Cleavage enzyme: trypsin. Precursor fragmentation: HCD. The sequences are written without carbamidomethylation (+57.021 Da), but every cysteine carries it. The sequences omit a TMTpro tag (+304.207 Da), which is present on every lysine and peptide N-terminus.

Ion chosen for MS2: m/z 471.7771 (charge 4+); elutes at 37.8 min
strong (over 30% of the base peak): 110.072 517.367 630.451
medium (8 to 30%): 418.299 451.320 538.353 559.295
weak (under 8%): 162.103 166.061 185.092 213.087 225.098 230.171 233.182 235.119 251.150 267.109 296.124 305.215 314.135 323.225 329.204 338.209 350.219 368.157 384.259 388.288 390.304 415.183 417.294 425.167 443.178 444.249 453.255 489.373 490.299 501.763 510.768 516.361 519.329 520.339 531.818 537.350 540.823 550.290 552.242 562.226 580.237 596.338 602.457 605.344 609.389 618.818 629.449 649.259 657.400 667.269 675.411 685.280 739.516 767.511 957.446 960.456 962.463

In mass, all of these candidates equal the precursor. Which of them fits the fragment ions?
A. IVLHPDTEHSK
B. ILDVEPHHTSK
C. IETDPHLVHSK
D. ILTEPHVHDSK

The answer is A, IVLHPDTEHSK.

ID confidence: 99%
Identified fragments:
ion	m/z
imm. H	110.072
b2	517.367
b3	630.451
y2	538.353
b1	418.299
y1	451.320
y7++	559.295
tag ion	305.215
a1	390.304
int PD	213.087
y3	675.411
y3++	338.209
b4	767.511
int PDT	314.135
int PDTEH	580.237
int PDTE	443.178
y3-H2O++	329.204
y7-H2O++	550.290
b6++	490.299
a3	602.457
int PDT-H2O	296.124
y6++	510.768
b7-H2O++	531.818
b8++	605.344
y5++	453.255
a4	739.516
b4++	384.259
a2	489.373
y2-H2O	520.339
b8-H2O++	596.338
int PDTEHS	667.269
int HP	235.119
int PD-CO	185.092
y3-H2O	657.400
int HS	225.098
int LH	251.150
int EH	267.109
y8-H2O++	618.818
y6-H2O++	501.763
int VLH	350.219
y5-H2O++	444.249
b7++	540.823
int TEH	368.157